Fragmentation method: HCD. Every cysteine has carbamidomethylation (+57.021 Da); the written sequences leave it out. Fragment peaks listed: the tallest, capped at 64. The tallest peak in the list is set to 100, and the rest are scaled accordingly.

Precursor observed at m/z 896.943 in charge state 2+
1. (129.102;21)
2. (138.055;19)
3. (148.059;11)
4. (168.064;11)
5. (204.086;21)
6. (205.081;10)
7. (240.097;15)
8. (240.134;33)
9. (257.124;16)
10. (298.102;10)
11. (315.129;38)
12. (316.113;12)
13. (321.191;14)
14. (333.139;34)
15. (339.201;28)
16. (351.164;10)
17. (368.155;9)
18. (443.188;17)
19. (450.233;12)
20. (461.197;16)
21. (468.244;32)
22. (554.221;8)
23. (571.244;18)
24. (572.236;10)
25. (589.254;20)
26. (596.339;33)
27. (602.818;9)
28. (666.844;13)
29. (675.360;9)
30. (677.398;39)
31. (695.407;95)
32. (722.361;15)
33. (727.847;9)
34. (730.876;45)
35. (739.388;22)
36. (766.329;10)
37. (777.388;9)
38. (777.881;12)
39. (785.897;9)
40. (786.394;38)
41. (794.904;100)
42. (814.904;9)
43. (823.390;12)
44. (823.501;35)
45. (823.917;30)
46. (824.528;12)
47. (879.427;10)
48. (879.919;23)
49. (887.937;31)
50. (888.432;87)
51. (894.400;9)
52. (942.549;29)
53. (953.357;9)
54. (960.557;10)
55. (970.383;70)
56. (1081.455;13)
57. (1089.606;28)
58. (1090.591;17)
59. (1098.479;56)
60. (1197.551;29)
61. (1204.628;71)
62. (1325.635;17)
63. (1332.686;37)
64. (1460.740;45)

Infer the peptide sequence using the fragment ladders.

The precursor at m/z 896.943, charge 2+, has a neutral mass of 1791.871 Da.

y series, reading in from the C-terminus, initial value water plus a proton (19.018):
y1 148.059: +129.041 = E
y2 205.081: +57.022 = G
y3 333.139: +128.058 = Q
y4 461.197: +128.058 = Q
y5 589.254: +128.057 = Q
y? 970.383: +381.129 = a gap, left open
y? 1098.479: +128.096 = K
y? 1197.551: +99.072 = V
y? 1325.635: +128.084 = K
The gap from the last y ion to the whole peptide (MH+) is 467.24, which corresponds to a gap, left open

b series, reading in from the N-terminus, initial value a proton (1.007):
b? 240.134: +239.127 = a gap, left open
b? 339.201: +99.067 = V
b? 468.244: +129.043 = E
b? 596.339: +128.095 = K
b? 695.407: +99.068 = V
b? 823.501: +128.094 = K
b? 960.557: +137.056 = H
b? 1089.606: +129.049 = E
b? 1204.628: +115.022 = D
b? 1332.686: +128.058 = Q
b? 1460.740: +128.054 = Q
Final b -> MH+ less water: 314.13 = a gap (could be Q + W, in either order)

The steps fix {239.127}VEKVKHEDQQQGE, where a mass stands for residues that they leave open.

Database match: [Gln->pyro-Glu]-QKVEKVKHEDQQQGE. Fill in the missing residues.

[Gln->pyro-Glu]-QK weighs 239.127, for the gap of 239.127.
Its calculated mass is 1791.875 Da, and the precursor gives 1791.871.

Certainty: near certain
Labelled peaks:
148.06,y1
205.08,y2
240.13,b2
257.12,int QQ
315.13,y3-H2O
316.11,y3-NH3
321.19,b3-H2O
333.14,y3
339.20,b3
443.19,y4-H2O
450.23,b4-H2O
461.20,y4
468.24,b4
571.24,y5-H2O
589.25,y5
596.34,b5
602.82,b10++
666.84,b11++
677.40,b6-H2O
695.41,b6
722.36,b12-NH3++
727.85,y12++
730.88,b12++
785.90,b13-H2O++
786.39,b13-NH3++
794.90,b13++
814.90,b14-NH3++
823.50,b7
887.94,precursor-H2O++
888.43,precursor-NH3++
942.55,b8-H2O
953.36,y8-NH3
960.56,b8
970.38,y8
1081.46,y9-NH3
1089.61,b9
1098.48,y9
1197.55,y10
1204.63,b10
1325.64,y11
1332.69,b11
1460.74,b12